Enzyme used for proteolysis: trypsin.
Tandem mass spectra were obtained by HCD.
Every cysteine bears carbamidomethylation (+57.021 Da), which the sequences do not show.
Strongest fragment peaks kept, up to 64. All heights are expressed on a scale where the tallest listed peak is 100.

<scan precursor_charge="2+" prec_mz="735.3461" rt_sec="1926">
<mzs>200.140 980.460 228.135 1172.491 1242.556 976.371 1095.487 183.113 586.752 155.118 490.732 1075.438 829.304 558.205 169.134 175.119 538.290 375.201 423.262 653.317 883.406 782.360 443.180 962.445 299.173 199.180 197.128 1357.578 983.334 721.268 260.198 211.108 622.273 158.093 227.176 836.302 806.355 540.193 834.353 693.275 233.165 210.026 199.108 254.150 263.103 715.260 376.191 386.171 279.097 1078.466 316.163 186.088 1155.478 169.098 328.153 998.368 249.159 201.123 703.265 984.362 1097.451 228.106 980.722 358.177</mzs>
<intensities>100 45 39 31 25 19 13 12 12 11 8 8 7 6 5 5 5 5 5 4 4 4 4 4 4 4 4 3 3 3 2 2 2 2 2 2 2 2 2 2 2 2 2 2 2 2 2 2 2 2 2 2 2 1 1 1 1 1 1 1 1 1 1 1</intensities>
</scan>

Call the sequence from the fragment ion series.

The precursor appears at m/z 735.3461 with charge 2+; its neutral mass is 1468.678 Da.

y ladder, read from the C-terminal end, beginning with water plus a proton (19.018):
y2 260.198: +241.180 = possibly K + L/I (order not shown)
y3 423.262: +163.064 = Y
y4 538.290: +115.028 = D
y5 653.317: +115.027 = D
y6 782.360: +129.043 = E
y7 883.406: +101.046 = T
y8 980.460: +97.054 = P
y9 1095.487: +115.027 = D
y10 1242.556: +147.069 = F
From the final y ion to the full peptide (MH+): 227.13 = possibly A + R, or L/I + N, or Q + V (order not shown)

From the N-terminus, the b series, with one proton (1.007) as its origin:
b2 228.135: +227.128 = possibly A + R, or L/I + N, or Q + V (order not shown)
b3 375.201: +147.066 = F

So far the sequence reads [227.128]FDPTEDDY[241.180], with masses in place of the unread parts.

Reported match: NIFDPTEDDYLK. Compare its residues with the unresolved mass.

- NI: calculated 227.127, observed 227.128
- LK: calculated 241.179, observed 241.180
The peptide's calculated mass is 1468.672 Da.

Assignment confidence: firm
Matched peaks: 200.140 -> a2 | 980.460 -> y8 | 228.135 -> b2 | 1242.556 -> y10 | 1095.487 -> y9 | 490.732 -> y8++ | 558.205 -> internal-PTEDD | 538.290 -> y4 | 375.201 -> b3 | 423.262 -> y3 | 653.317 -> y5 | 883.406 -> y7 | 782.360 -> y6 | 443.180 -> internal-DPTE | 962.445 -> y8-H2O | 721.268 -> internal-PTEDDY | 260.198 -> y2 | 211.108 -> b2-NH3 | 199.108 -> internal-PT | 263.103 -> internal-FD | 279.097 -> internal-DY | 1078.466 -> y9-NH3 | 328.153 -> internal-PTE | 358.177 -> b3-NH3